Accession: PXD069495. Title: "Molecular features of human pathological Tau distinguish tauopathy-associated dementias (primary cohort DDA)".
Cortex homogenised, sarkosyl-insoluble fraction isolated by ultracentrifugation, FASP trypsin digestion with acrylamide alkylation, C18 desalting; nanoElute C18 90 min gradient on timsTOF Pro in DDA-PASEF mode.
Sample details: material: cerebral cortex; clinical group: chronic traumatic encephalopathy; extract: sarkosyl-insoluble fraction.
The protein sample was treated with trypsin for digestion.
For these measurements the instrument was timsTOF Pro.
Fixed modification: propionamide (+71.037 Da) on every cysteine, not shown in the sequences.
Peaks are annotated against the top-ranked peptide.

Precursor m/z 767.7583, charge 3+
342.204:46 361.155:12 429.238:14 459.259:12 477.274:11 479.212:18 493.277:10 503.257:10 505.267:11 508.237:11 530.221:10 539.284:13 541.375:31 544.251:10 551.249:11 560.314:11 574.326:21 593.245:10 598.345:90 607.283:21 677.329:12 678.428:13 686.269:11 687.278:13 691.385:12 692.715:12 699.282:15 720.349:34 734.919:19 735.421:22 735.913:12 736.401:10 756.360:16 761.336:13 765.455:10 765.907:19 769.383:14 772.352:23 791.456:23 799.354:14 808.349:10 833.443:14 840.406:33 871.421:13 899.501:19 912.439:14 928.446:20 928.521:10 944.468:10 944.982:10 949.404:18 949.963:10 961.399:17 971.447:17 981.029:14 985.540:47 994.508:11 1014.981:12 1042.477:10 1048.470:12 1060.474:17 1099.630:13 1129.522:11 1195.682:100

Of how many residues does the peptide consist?
It contains 21 residues.

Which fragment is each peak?
541.38 [y5]; 678.43 [y6]; 765.46 [y7]; 928.52 [y8]; 985.54 [y9]; 493.28 [y9²⁺]; 1195.68 [y11]; 598.35 [y11²⁺]; 691.39 [y13²⁺]; 734.92 [y14²⁺]; 791.46 [y15²⁺]; 342.20 [b3]; 505.27 [b4]; 720.35 [b6]; 833.44 [b7]; 477.27 [a4]; 479.21 [DLYS internal]; 735.42 [y14²⁺ isotope]

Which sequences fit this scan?
1) LDLYSQISSVPIGYSHPALLK (99%)